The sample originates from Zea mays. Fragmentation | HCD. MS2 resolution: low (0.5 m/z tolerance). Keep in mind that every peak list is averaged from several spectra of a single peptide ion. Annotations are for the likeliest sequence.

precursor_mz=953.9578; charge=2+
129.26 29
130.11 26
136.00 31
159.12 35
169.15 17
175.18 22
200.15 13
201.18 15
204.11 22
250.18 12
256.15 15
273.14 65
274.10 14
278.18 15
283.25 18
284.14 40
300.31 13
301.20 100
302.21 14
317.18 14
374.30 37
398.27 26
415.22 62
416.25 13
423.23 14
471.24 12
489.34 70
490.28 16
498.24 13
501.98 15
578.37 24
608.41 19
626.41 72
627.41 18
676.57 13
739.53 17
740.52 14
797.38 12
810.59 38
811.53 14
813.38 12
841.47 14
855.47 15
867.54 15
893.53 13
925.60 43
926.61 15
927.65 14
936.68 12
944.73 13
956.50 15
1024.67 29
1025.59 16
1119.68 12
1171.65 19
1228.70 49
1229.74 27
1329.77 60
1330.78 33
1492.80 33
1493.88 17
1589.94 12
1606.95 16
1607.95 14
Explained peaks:
  204.11 y2
  317.18 y3
  374.30 y4
  489.34 y5
  626.41 y6
  739.53 y7
  810.59 y8
  925.60 y9
  1024.67 y10
  1171.65 y11
  1228.70 y12
  1329.77 y13
  1492.80 y14
  1606.95 y15
  301.20 b2
  415.22 b3
  578.37 b4
  129.26 y1-H2O
  300.31 y3-NH3
  471.24 y5-H2O
  608.41 y6-H2O
  283.25 b2-H2O
  284.14 b2-NH3
  398.27 b3-NH3
  273.14 a2
  855.47 a7
  136.00 imm Y
  159.12 imm W
  416.25 b3 isotope
  490.28 y5 isotope
  627.41 y6 isotope
  811.53 y8 isotope
  926.61 y9 isotope
  1025.59 y10 isotope
  1229.74 y12 isotope
  1330.78 y13 isotope
  1493.88 y14 isotope
  1607.95 y15 isotope
Ranked matches:
1. NWNYTGFVDAIHN[+0.9840]GLGK, 0.99
Source protein: Pyruvate decarboxylase 3 (PDC3, Q05327)